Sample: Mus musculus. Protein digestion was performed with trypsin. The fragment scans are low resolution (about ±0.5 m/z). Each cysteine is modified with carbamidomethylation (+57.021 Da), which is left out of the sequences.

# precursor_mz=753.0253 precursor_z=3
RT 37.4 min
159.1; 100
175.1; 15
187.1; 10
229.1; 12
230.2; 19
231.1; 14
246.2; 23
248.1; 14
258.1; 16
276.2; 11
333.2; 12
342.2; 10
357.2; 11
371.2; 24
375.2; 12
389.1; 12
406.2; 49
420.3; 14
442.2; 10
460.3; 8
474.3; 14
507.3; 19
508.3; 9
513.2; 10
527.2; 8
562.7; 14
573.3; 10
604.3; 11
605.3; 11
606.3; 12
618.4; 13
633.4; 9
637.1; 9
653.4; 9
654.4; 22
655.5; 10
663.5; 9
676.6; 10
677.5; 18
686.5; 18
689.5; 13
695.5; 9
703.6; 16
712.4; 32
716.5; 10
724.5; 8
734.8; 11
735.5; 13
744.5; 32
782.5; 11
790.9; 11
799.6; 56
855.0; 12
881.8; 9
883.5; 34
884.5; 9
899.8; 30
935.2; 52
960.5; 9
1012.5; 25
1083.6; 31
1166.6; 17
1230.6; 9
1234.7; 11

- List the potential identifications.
  DSWAAEPEHSSKETEVVEVK
ID confidence: very strong, 99%

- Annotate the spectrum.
  159.1 = W immonium, 799.6 = y14^2+, 935.2 = y17^2+, 883.5 = b16-H2O^2+, 899.8 = y16^2+, 371.2 = b3-H2O, 246.2 = y2, 654.4 = b12-H2O^2+, 686.5 = y12^2+, 175.1 = a2, 474.3 = y4, 375.2 = y3, 389.1 = b3, 1234.7 = y11, 357.2 = y3-H2O, 442.2 = b4-H2O, 513.2 = b5-H2O, 573.3 = y5, 663.5 = b12^2+, 460.3 = b4

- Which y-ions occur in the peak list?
  y2, y3, y4, y5, y11, y12, y14, y16 and y17.

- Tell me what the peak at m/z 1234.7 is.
  What appears at m/z 1234.7 is y11, namely the last 11 residues (SSKETEVVEVK), charge 1+.

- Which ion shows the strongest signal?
  At m/z 159.1: W immonium, corresponding to the immonium ion of tryptophan.

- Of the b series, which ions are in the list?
  b3, b4 and b12.